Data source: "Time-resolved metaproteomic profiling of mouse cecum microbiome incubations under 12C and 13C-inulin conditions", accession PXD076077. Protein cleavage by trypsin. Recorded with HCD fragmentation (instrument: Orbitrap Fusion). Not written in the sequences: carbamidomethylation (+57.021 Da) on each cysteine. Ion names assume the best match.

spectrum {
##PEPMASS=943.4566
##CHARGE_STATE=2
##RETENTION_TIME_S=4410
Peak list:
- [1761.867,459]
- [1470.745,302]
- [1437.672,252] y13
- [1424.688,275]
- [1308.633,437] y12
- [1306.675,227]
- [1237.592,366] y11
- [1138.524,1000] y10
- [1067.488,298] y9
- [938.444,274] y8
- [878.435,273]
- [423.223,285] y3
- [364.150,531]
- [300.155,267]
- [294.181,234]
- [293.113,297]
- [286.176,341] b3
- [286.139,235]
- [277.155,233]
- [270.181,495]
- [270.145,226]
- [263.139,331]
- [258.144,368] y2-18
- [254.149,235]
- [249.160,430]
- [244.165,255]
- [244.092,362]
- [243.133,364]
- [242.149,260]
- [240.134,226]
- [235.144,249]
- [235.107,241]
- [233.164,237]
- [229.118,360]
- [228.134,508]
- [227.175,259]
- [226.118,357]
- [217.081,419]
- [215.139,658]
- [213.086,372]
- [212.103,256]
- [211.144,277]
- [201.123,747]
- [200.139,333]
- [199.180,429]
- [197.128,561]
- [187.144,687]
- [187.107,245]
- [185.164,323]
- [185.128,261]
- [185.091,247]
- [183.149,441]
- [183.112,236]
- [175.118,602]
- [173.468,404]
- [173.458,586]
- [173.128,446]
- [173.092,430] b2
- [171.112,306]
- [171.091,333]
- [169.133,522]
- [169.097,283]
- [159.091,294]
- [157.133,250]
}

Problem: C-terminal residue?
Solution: Lysine (K)

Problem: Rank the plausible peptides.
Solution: TAIYEAVAETDDALFEK (prob. 99%)

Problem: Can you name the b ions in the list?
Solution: b2 and b3.

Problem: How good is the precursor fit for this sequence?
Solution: The mass error is -0.3 ppm, as the calculated m/z is 943.4569.